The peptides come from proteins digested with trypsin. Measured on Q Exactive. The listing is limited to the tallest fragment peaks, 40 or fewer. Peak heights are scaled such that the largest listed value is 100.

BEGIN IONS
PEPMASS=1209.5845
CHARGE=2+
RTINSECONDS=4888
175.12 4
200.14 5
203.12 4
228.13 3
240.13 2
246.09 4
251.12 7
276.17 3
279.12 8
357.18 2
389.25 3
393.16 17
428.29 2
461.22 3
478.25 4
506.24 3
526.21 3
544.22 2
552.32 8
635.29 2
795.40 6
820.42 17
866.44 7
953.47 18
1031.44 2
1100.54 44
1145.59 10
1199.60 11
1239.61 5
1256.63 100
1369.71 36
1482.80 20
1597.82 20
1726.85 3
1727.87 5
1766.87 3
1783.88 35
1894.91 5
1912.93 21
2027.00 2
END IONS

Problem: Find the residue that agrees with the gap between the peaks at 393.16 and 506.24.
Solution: Gap of 113.08 observed, consistent with residue mass 113.08 for leucine or isoleucine (L/I).

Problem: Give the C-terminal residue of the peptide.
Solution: Arginine, i.e. R.

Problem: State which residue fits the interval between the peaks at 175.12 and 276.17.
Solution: A residue mass of 101.05, that of threonine (T), matches the observed gap of 101.05.

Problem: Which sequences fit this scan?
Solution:
1. FMNIEGEDLIGVFSANEYLTR | 99%

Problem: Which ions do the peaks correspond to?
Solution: 175.12 [y1]; 200.14 [int(NI-CO)]; 228.13 [int(NI)]; 246.09 [int(MN)]; 251.12 [a2]; 276.17 [y2]; 279.12 [b2]; 357.18 [int(NIE)]; 389.25 [y3]; 393.16 [b3]; 478.25 [a4]; 506.24 [b4]; 552.32 [y4]; 635.29 [b5]; 795.40 [y6]; 866.44 [y7]; 953.47 [y8]; 1031.44 [b9-H2O]; 1100.54 [y9]; 1199.60 [y10]; 1239.61 [y11-NH3]; 1256.63 [y11]; 1369.71 [y12]; 1482.80 [y13]; 1597.82 [y14]; 1766.87 [y16-NH3]; 1783.88 [y16]; 1894.91 [y17-H2O]; 1912.93 [y17]

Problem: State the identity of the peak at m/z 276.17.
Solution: The annotation at m/z 276.17 is y2, which stands for the last 2 residues (TR), charge 1+.

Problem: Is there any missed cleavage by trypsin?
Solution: No missed sites.